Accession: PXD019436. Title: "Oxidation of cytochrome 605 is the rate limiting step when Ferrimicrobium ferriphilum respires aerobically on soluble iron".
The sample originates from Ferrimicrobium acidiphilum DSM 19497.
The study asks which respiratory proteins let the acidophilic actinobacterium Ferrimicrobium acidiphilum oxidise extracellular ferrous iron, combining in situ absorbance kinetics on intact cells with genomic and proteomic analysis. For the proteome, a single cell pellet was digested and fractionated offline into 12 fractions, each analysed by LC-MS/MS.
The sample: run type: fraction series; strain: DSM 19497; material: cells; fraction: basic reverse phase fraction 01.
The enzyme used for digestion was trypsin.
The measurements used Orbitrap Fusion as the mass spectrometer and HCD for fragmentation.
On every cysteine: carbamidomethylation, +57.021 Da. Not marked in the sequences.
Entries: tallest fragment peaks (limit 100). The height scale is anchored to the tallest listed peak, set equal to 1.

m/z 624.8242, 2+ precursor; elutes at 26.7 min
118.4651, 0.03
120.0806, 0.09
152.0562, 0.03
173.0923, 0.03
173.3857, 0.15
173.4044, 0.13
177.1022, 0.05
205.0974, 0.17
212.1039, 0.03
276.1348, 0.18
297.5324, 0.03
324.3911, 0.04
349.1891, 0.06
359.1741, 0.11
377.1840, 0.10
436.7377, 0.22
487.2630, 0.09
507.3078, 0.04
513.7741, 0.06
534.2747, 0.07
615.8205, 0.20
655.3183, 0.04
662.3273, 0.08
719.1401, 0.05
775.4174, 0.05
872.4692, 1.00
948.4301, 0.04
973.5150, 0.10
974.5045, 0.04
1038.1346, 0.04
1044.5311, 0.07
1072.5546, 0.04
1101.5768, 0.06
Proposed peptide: FGATPIQNMAAK
Posterior probability: 99%
Formula: C55H89N15O16S | Share of listed intensity explained: 77% | Protein: Penicillin-binding protein PbpB (pbpB1, A0A0D8FXR8) | Location: 417-428 | Organism: Ferrimicrobium acidiphilum | Measured neutral mass: 1247.634 Da | Stretches of unproven order: N8-K12
Assigned peaks:
F immonium	120.0806
internal AT	173.0923
a2	177.1022
b2	205.0974
b3	276.1348
a4	349.1891
b4-H2O	359.1741
b4	377.1840
y8++	436.7377
y9++	487.2630
y10-H2O++	513.7741
y5	534.2747
p-H2O++	615.8205
y6	662.3273
y7	775.4174
y8	872.4692
y9	973.5150
y11	1101.5768